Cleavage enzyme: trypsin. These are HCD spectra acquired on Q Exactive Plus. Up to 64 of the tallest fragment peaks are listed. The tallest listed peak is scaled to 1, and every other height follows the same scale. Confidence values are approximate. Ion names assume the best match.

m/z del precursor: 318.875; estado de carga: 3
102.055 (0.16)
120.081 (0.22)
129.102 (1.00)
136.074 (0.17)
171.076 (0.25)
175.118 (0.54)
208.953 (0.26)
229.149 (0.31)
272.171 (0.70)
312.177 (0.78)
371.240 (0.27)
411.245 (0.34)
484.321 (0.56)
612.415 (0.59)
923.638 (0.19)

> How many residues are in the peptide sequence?
It contains 8 residues.

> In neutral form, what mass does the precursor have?
First m/z − 1.00728, then × 3: 953.603 Da.

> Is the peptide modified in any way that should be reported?
No, there is none to report.

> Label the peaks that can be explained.
y1 +R 175.12
y2 +P 272.17
y3 +V 371.24
y4 +I 484.32
y5 +K 612.42

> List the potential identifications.
VDKKIVPR
Probability correct: 99%

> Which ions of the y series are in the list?
y1, y2, y3, y4 and y5.